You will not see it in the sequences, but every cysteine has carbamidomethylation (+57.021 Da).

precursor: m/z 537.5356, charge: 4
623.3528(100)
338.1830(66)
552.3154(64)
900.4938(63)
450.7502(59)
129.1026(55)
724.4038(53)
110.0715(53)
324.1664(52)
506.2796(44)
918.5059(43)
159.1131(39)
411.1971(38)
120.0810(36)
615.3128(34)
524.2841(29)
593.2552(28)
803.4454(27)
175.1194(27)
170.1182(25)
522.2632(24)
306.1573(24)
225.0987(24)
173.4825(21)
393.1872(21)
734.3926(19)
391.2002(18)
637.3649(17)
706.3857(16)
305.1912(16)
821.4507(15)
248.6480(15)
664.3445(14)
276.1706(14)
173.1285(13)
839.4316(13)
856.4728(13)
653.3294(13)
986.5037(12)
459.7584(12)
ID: SVHSLISDFKDPPTAK(hib)YR (confidence 0.90)
Monoisotopic mass: 2146.1059 Da; Precursor error: +3.5 ppm; Intensity explained: 80%; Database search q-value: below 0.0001; Source protein: Syntaxin-binding protein 1 (Stxbp1, O08599); Observed mass: 2146.113 Da
Explained peaks:
175.1194: y1
338.1830: y2
552.3154: y3
623.3528: y4
821.4507: y6
918.5059: y7
459.7584: y7 2+
324.1664: b3
411.1971: b4
524.2841: b5
637.3649: b6
724.4038: b7
839.4316: b8
986.5037: b9
615.3128: b11 2+
803.4454: y6-H2O
900.4938: y7-H2O
450.7502: y7-H2O 2+
306.1573: b3-H2O
393.1872: b4-H2O
506.2796: b5-H2O
706.3857: b7-H2O
159.1131: a2
225.0987: HS internal
276.1706: FK internal
391.2002: DFK internal
110.0715: imm(H)
120.0810: imm(F)

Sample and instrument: Source organism: Mus musculus. Proteolysis was carried out with trypsin. Precursors were fragmented using HCD; instrument: Q Exactive Plus.